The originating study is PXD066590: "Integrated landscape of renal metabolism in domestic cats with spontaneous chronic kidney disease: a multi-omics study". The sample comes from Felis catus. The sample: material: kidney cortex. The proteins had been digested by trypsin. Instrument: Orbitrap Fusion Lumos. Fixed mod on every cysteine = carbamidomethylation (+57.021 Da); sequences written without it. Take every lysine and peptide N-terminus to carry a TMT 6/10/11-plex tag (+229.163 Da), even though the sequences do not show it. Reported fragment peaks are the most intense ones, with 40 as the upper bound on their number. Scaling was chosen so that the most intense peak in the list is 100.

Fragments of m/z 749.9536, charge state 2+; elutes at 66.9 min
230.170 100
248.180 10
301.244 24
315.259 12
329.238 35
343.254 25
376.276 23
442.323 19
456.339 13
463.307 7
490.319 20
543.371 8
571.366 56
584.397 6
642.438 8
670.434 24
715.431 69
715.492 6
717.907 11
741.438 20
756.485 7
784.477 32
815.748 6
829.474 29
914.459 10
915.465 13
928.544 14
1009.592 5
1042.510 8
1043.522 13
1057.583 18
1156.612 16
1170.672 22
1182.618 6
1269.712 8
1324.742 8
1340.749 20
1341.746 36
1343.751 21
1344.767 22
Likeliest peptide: VLEVNPQNK
How sure: confident
Modifications: only the fixed ones; Formula: C61[13C]8H117N15[15N]2O19; Monoisotopic mass: 1497.8921 Da; Precursor error: +0.4 ppm; Bonds covered: 7 of 8; Source protein: peptidylprolyl isomerase (FKBP5, A0ABI7ZQD1); Location: 377-385; Organism: Felis catus
Fragment annotation: 230.170 = whole tag | 715.431 = y4 | 571.366 = b3 | 329.238 = b1 | 784.477 = b5 | 829.474 = y5 | 670.434 = b4 | 301.244 = a1 | 376.276 = y1 | 1170.672 = y8 | 741.438 = prec-NH3²⁺ | 490.319 = y2 | 442.323 = b2 | 1057.583 = y7 | 928.544 = y6 | 642.438 = a4 | 543.371 = a3 | 756.485 = a5 | 1009.592 = b7